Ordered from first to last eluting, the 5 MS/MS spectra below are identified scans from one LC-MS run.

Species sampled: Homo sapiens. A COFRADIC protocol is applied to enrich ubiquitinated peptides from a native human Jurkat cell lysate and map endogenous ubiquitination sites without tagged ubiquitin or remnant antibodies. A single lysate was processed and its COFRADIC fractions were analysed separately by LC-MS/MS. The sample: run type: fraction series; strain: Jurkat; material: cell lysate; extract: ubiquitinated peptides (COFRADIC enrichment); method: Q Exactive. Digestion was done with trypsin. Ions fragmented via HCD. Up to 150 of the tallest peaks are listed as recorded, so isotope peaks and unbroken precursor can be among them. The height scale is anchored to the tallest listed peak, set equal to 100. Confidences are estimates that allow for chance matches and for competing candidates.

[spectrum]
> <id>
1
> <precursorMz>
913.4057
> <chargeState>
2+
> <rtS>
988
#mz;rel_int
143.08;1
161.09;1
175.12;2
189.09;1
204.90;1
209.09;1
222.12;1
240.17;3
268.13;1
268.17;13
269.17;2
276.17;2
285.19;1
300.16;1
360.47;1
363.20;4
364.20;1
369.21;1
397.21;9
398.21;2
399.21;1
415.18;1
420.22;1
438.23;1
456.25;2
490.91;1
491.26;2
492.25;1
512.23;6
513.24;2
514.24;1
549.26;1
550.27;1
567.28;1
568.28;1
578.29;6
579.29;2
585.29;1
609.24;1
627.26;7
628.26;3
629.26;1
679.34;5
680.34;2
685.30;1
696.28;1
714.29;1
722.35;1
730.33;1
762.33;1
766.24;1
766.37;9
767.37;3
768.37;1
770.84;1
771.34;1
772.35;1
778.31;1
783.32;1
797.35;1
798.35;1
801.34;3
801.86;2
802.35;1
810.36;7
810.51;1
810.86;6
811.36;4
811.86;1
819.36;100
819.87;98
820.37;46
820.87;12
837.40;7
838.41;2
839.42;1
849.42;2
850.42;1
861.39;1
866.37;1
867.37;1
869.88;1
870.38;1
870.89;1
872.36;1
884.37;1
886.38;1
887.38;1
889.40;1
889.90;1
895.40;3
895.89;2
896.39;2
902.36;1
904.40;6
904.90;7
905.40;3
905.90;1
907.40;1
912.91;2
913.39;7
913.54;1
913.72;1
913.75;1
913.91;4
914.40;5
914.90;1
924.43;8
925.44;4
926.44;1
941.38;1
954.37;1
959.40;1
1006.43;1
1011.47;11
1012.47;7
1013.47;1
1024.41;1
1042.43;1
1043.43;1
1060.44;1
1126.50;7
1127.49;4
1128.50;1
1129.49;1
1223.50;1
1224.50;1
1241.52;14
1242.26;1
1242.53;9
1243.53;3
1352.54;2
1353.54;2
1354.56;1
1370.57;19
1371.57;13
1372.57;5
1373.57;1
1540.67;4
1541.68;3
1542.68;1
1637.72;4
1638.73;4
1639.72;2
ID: STPK[+42.0106]EDDSSASTSQSTR
Probability correct: 99%
Close rivals: none found
Elemental formula: C70H116N22O35
Source protein: Eukaryotic translation initiation factor 4B (EIF4B, P23588)
Species: Homo sapiens
Residues whose order the peaks leave open: none
Interpreted peaks: 819.36 -> y15^2; 819.87 -> y15^2+i; 820.37 -> y15^2+2i; 1370.57 -> y13; 1241.52 -> y12; 268.17 -> PK[+42.0106] internal; 1371.57 -> y13+i; 820.87 -> y15^2+3i; 1011.47 -> y10; 766.37 -> y7; 397.21 -> PK[+42.0106]E internal; 1242.53 -> y12+i; 924.43 -> y9; 627.26 -> PK[+42.0106]EDD internal; 810.36 -> y15-H2O^2; 904.90 -> parent-NH3^2; 837.40 -> y8; 1126.50 -> y11; 1012.47 -> y10+i; 512.23 -> PK[+42.0106]ED internal; 578.29 -> y5; 810.86 -> y15-H2O^2+i; 904.40 -> parent-H2O^2; 1372.57 -> y13+2i; 679.34 -> y6; 811.36 -> y15-H2O^2+2i; 363.20 -> y3; 925.44 -> y9+i; 1637.72 -> y15; 1540.67 -> y14; 1638.73 -> y15+i; 1541.68 -> y14+i; 1243.53 -> y12+2i; 240.17 -> PK[+42.0106]-CO internal; 905.40 -> parent-NH3^2+i; 767.37 -> y7+i; 628.26 -> PK[+42.0106]EDD internal+i; 269.17 -> PK[+42.0106] internal+i; 838.41 -> y8+i; 491.26 -> y4; 1352.54 -> y13-H2O; 398.21 -> PK[+42.0106]E internal+i; 456.25 -> b4; 579.29 -> y5+i; 680.34 -> y6+i; 175.12 -> y1; 513.24 -> PK[+42.0106]ED internal+i; 276.17 -> y2; 1353.54 -> y13-H2O+i; 870.38 -> y16^2+i; 905.90 -> parent-NH3^2+2i; 1013.47 -> y10+2i; 811.86 -> y15-H2O^2+3i; 189.09 -> b2; 770.84 -> y14^2; 585.29 -> b5; 714.29 -> PK[+42.0106]EDDS internal; 869.88 -> y16^2; 1542.68 -> y14+2i; 870.89 -> y16^2+2i; 1373.57 -> y13+3i; 1060.44 -> b10; 1042.43 -> b10-H2O; 1223.50 -> y12-H2O; 161.09 -> a2; 438.23 -> b4-H2O; 1354.56 -> y13-H2O+2i; 839.42 -> y8+2i; 369.21 -> TPK[+42.0106] internal; 762.33 -> y14-NH3^2; 364.20 -> y3+i; 902.36 -> b8; 861.39 -> y16-NH3^2; 300.16 -> K[+42.0106]E internal; 1224.50 -> y12-H2O+i; 926.44 -> y9+2i; 629.26 -> PK[+42.0106]EDD internal+2i; 415.18 -> K[+42.0106]ED internal; 884.37 -> b8-H2O; 567.28 -> b5-H2O; 1043.43 -> b10-H2O+i; 907.40 -> y9-NH3; 492.25 -> y4+i; 514.24 -> PK[+42.0106]ED internal+2i; 399.21 -> PK[+42.0106]E internal+2i

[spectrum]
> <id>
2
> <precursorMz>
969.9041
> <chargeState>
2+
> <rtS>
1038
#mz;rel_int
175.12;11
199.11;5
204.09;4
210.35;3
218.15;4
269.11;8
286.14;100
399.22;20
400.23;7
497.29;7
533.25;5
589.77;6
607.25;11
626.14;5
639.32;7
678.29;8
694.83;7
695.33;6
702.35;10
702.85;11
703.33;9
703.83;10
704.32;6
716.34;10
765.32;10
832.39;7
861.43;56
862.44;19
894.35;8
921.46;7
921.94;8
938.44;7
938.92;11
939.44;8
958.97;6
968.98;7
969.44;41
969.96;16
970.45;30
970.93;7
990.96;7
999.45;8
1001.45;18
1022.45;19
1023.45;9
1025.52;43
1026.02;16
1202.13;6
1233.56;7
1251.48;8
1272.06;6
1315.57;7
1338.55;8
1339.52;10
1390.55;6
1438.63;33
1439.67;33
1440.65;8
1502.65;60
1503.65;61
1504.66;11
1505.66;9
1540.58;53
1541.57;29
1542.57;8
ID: [+42.0106]-DKISDSNDQESANC[+57.0215]DAK
Probability correct: 98%
Close rivals: none found
Elemental formula: C74H119N23O36S
Source protein: General transcription factor 3C polypeptide 3 (GTF3C3, Q9Y5Q9)
Species: Homo sapiens
Residues whose order the peaks leave open: D1-K2, S4-S6, N7-Q9, N13-D15, A16-K17
Interpreted peaks: 286.14 -> b2; 1540.58 -> y14; 399.22 -> b3; 607.25 -> y5; 765.32 -> y7; 1251.48 -> y11; 678.29 -> y6; 894.35 -> y8; 269.11 -> b2-NH3; 400.23 -> b3+i; 218.15 -> y2

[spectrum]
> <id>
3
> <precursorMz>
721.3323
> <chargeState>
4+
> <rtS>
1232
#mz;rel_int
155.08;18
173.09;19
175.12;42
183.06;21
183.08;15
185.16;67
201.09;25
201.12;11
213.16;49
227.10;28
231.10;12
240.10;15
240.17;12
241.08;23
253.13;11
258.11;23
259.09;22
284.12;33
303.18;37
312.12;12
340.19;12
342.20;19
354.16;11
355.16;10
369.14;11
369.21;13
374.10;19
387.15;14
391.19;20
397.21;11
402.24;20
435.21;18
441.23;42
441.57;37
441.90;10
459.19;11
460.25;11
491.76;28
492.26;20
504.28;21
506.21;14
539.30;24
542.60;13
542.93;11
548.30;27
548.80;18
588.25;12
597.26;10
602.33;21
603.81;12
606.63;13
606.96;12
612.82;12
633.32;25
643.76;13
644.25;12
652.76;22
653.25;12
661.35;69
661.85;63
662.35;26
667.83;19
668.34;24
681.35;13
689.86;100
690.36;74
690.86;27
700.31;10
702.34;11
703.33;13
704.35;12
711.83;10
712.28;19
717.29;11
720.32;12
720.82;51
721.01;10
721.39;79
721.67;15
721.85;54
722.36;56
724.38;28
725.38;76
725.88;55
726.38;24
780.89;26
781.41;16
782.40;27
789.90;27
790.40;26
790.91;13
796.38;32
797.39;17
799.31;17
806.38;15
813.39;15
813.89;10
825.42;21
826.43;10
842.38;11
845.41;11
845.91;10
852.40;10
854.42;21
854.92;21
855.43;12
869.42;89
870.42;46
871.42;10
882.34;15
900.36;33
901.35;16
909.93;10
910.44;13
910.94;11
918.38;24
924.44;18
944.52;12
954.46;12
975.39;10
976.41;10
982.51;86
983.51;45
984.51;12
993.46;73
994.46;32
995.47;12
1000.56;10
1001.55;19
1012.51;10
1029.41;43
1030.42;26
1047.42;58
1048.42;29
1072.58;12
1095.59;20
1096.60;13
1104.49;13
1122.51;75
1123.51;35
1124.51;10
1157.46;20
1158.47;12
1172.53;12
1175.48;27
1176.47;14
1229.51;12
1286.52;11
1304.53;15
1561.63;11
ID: EAEERDSTEQEEAGPEILSNEHVGAR
Probability correct: 99%
Close rivals: none found
Elemental formula: C116H184N36O50
Source protein: Zinc finger E-box-binding homeobox 1 (ZEB1, P37275)
Species: Homo sapiens
Residues whose order the peaks leave open: E1-A2, E3-T8, N20-E21, G24-A25
Interpreted peaks: 689.86 -> y13^2; 869.42 -> y8; 982.51 -> y9; 725.38 -> y14^2; 690.36 -> y13^2+i; 661.35 -> y12^2; 661.85 -> y12^2+i; 1047.42 -> b9; 725.88 -> y14^2+i; 870.42 -> y8+i; 983.51 -> y9+i; 1029.41 -> b9-H2O; 441.23 -> y12^3; 175.12 -> y1; 441.57 -> y12^3+i; 303.18 -> y3; 900.36 -> b8-H2O; 284.12 -> GPE internal; 1048.42 -> b9+i; 227.10 -> PE internal; 491.76 -> y9^2; 782.40 -> y7; 1175.48 -> b10; 789.90 -> y15^2; 548.30 -> y10^2; 690.86 -> y13^2+2i; 790.40 -> y15^2+i; 1030.42 -> b9-H2O+i; 662.35 -> y12^2+2i; 780.89 -> y15-H2O^2; 201.09 -> b2; 539.30 -> y5; 726.38 -> y14^2+2i; 918.38 -> b8; 241.08 -> EE-H2O internal; 258.11 -> EQ internal; 259.09 -> EE internal; 854.92 -> y16^2+i; 854.42 -> y16^2; 1095.59 -> y10; 492.26 -> y9^2+i; 402.24 -> y4; 1157.46 -> b10-H2O; 712.28 -> b6-H2O; 173.09 -> a2; 155.08 -> GP internal; 435.21 -> y8^2; 548.80 -> y10^2+i; 901.35 -> b8-NH3; 183.08 -> b2-H2O; 240.10 -> EQ-H2O internal; 1304.53 -> b11; 387.15 -> EQE internal; 910.44 -> y17-NH3^2+i; 1096.60 -> y10+i; 643.76 -> b11-H2O^2; 790.91 -> y15^2+2i; 644.25 -> b11-NH3^2; 340.19 -> PEI internal; 855.43 -> y16^2+2i; 231.10 -> TE internal; 588.25 -> b10^2; 1158.47 -> b10-H2O+i; 603.81 -> y11-H2O^2; 984.51 -> y9+2i; 612.82 -> y11^2; 312.12 -> b3-H2O; 1286.52 -> b11-H2O; 910.94 -> y17-NH3^2+2i; 369.14 -> EQE-H2O internal; 397.21 -> GPEI internal; 1561.63 -> b14; 717.29 -> b12^2; 845.41 -> y16-H2O^2; 201.12 -> LS internal; 909.93 -> y17-NH3^2; 355.16 -> EAGP internal; 845.91 -> y16-H2O^2+i; 852.40 -> y8-NH3; 441.90 -> y12^3+2i; 871.42 -> y8+2i

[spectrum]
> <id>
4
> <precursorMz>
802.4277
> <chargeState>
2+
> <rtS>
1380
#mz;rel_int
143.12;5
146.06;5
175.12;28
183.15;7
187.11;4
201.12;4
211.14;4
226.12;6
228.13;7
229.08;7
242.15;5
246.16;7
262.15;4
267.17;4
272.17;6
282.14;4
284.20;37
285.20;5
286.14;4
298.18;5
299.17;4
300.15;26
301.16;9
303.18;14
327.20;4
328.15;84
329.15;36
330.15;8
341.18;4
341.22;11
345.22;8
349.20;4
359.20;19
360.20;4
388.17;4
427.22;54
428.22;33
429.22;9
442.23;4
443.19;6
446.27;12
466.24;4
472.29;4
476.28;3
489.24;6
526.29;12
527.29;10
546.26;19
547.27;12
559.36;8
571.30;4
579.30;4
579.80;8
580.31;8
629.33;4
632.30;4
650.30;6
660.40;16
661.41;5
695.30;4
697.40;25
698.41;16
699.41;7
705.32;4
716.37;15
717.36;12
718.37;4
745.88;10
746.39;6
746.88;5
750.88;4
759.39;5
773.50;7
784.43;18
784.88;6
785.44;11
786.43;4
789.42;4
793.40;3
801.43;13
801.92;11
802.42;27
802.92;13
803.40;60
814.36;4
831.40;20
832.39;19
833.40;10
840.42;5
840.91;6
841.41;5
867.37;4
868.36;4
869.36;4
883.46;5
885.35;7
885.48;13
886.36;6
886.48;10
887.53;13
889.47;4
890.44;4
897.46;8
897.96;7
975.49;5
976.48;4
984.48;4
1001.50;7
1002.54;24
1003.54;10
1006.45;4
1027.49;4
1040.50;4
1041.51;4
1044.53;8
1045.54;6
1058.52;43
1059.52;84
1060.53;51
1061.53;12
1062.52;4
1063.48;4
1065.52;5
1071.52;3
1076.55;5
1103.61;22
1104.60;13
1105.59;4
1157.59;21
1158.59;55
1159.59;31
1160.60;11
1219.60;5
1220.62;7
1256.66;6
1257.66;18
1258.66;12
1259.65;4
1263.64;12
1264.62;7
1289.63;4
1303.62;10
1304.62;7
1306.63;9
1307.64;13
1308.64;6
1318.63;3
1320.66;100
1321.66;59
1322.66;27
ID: [+42.0106]-IKGC[+57.0215]TDNLTLTVAR
Probability correct: 95%
Close rivals: none found
Elemental formula: C67H118N20O23S
Source protein: PDZ and LIM domain protein 1 (PDLIM1, O00151)
Species: Homo sapiens
Residues whose order the peaks leave open: I1-K2, T5-D6, N7-L8
Interpreted peaks: 1320.66 -> y12; 1321.66 -> y12+i; 1158.59 -> b10; 284.20 -> b2; 1159.59 -> b10+i; 175.12 -> y1; 802.42 -> parent^2; 1322.66 -> y12+2i; 1103.61 -> y10; 660.40 -> y6; 716.37 -> y13-NH3^2; 1104.60 -> y10+i; 887.53 -> y8; 446.27 -> y4; 1263.64 -> y11; 1160.60 -> b10+2i; 341.22 -> b3; 1303.62 -> y12-NH3; 559.36 -> y5; 345.22 -> y3; 246.16 -> y2; 1304.62 -> y12-NH3+i; 661.41 -> y6+i; 285.20 -> b2+i; 1027.49 -> b9-H2O; 267.17 -> b2-NH3

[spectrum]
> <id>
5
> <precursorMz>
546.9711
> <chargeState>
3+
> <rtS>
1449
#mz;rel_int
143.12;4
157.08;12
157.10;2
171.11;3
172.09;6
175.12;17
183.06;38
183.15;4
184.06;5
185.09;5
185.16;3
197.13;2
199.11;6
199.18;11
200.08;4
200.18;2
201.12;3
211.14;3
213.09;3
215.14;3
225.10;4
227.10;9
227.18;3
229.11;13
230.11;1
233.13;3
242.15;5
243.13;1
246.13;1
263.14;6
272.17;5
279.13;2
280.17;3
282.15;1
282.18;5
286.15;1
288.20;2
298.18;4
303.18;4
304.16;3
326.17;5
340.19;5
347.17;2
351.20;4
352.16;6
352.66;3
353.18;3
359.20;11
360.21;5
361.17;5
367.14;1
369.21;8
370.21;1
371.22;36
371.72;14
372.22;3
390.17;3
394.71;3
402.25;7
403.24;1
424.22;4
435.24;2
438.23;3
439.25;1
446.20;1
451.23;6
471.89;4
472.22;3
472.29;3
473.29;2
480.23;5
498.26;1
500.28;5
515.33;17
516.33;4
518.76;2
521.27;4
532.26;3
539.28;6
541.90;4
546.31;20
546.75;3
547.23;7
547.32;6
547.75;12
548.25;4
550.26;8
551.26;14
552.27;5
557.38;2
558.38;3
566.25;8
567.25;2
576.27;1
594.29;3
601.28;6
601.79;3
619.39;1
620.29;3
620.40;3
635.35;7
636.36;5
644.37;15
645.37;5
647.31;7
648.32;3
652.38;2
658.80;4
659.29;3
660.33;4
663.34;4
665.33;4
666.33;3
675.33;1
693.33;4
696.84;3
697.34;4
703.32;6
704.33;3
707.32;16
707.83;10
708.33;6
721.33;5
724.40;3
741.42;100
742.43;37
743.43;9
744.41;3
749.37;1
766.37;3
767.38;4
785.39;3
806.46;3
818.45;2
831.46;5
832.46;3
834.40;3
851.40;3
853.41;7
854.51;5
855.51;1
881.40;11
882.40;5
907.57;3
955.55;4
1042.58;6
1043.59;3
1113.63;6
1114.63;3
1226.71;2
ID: [+42.0106]-WSPIASTLPELVQR
Probability correct: 90%
Close rivals: none found
Elemental formula: C75H119N19O22
Source protein: Dynactin subunit 2 (DCTN2, Q13561)
Species: Homo sapiens
Residues whose order the peaks leave open: W1-P3
Interpreted peaks: 741.42 -> y6; 742.43 -> y6+i; 371.22 -> y6^2; 515.33 -> y4; 175.12 -> y1; 644.37 -> y5; 371.72 -> y6^2+i; 743.43 -> y6+2i; 369.21 -> SPIA internal; 402.25 -> y3; 1042.58 -> y9; 1113.63 -> y10; 645.37 -> y5+i; 282.18 -> PIA internal; 340.19 -> LPE internal; 854.51 -> y7; 303.18 -> y2; 298.18 -> SPI internal; 767.38 -> b7-H2O; 516.33 -> y4+i; 955.55 -> y8; 724.40 -> y6-NH3; 1043.59 -> y9+i; 280.17 -> SPI-H2O internal; 372.22 -> y6^2+2i; 1226.71 -> y11; 286.15 -> y2-NH3; 855.51 -> y7+i